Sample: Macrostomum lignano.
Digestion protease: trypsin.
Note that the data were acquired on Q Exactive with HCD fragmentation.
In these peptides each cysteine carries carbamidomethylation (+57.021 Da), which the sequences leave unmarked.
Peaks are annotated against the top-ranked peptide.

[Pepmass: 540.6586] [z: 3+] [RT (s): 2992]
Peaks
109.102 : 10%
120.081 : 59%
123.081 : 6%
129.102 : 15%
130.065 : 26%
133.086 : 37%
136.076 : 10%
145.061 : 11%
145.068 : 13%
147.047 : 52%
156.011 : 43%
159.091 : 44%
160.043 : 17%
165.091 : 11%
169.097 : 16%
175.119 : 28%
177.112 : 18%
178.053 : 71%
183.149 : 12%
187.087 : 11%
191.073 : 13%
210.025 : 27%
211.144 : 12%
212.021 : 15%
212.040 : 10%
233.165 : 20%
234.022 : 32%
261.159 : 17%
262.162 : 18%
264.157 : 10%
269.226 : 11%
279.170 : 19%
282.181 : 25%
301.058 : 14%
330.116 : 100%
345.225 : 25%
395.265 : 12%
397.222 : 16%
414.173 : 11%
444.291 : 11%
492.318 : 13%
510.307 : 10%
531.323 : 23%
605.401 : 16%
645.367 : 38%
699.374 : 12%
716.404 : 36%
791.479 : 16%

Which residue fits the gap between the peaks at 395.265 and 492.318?
With a residue mass of 97.053, proline (P) matches the gap of 97.053.

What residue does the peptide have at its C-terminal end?
Arginine [R].

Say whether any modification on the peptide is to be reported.
None.

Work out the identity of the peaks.
imm W = 159.091 | y(6) = 645.367 | y(7) = 716.404 | y(1) = 175.119 | y(3) = 345.225 | b(3) = 282.181 | y(5) = 531.323 | b(7) = 791.479 | b(6) = 605.401 | PIW internal = 397.222 | b(5) = 492.318 | y(7)-NH3 = 699.374 | b(4) = 395.265 | a(2) = 183.149 | b(2) = 211.144 | y(4) = 444.291 | LPIW internal = 510.307

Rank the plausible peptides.
1. IPALPIWLANSVVAR, 0.99